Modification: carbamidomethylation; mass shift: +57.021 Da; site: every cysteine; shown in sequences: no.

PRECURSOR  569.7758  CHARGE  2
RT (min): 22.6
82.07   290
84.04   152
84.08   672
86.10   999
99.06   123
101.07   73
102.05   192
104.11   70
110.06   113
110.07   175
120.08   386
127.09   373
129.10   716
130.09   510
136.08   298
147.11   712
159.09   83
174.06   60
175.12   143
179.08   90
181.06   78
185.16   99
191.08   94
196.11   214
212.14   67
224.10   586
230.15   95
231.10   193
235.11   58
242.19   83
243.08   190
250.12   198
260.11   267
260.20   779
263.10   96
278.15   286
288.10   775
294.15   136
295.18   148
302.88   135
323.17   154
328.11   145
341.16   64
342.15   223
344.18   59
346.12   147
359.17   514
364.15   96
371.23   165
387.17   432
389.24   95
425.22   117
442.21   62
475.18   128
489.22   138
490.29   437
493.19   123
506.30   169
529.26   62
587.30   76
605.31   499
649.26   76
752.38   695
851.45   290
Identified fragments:
| m/z | ion |
|---|---|
| 147.11 | y1+ +K |
| 260.20 | y2+ +L |
| 389.24 | y3+ +E |
| 490.29 | y4+ +T |
| 605.31 | y5+ +D |
| 752.38 | y6+ +F |
| 851.45 | y7+ +V |
| 174.06 | b1+ +[Delta:H(2)C(2)]-M[Oxidation] |
| 288.10 | b2+ +N |
| 387.17 | b3+ +V |
| 649.26 | b5+ +FD |
| 129.10 | y1-H2O+ |
| 130.09 | y1-NH3+ |
| 242.19 | y2-H2O+ |
| 371.23 | y3-H2O+ |
| 587.30 | y5-H2O+ |
| 224.10 | b2-CH4SO+ |
| 323.17 | b3-CH4SO+ |
| 260.11 | a2+ |
| 359.17 | a3+ |
| 231.10 | internal TE |
| 235.11 | internal FD-CO |
| 263.10 | internal FD |
| 328.11 | internal DTE-H2O |
| 344.18 | internal TEL |
| 346.12 | internal DTE |
| 364.15 | internal FDT |
| 493.19 | internal FDTE |
| 84.04 | imm. E-H2O |
| 84.08 | imm. K-NH3 |
| 86.10 | imm. L/I |
| 102.05 | imm. E |
| 120.08 | imm. F |
Proposed peptides: {"[Delta:H(2)C(2)]-M[Oxidation]NVFDTELK": 0.90}
Modifications: an acetaldehyde adduct on the N-terminus and oxidation on M1
Share of listed intensity explained: 71%
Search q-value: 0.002
Taxon: Mus musculus
Neutral mass: 1137.537 Da
Residues whose order the peaks leave open: none

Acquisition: Organism of origin: Mus musculus. Protease for the digest: trypsin. Mass spectrometer Q Exactive, fragmentation HCD.